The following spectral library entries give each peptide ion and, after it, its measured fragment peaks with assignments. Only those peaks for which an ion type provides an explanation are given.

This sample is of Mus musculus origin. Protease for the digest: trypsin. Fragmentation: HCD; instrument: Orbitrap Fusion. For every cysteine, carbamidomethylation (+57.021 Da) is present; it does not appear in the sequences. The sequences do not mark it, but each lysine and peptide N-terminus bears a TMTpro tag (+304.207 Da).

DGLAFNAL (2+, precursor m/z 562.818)
120.081   688 (F immonium)
158.093   70 (int. NA-CO)
186.087   52 (int. NA)
191.118   52 (int. AF-CO)
203.139   77 (y2)
219.113   30 (int. AF)
262.119   170 (int. FN)
305.215   41 (intact tag)
333.156   51 (int. AFN)
420.243   76 (b1)
477.264   176 (b2)
590.348   548 (b3)
633.391   94 (a4)
661.386   999 (b4)
780.459   72 (a5)
808.454   214 (b5)
922.496   69 (b6)
How sure: 0.85
Could also be: DGLAFNAI (0.10)

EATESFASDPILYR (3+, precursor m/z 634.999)
102.055   61 (E immonium)
120.081   509 (F immonium)
175.119   94 (y1)
183.149   90 (int. PI-CO)
207.113   65 (int. SF-CO)
211.144   84 (int. PI)
235.108   34 (int. SF)
300.119   34 (int. SDP)
321.156   39 (y2-NH3)
324.228   39 (int. PIL)
331.206   72 (y5^2+)
338.183   55 (y2)
434.258   103 (b1)
451.267   71 (y3)
505.296   155 (b2)
564.351   51 (y4)
588.334   118 (b3-H2O)
606.344   164 (b3)
644.378   39 (y5-NH3)
661.405   999 (y5)
707.394   30 (a4)
735.387   234 (b4)
776.431   54 (y6)
794.425   36 (a5)
804.408   351 (b5-H2O)
822.419   277 (b5)
863.464   199 (y7)
934.502   197 (y8)
1081.569   58 (y9)
How sure: 0.99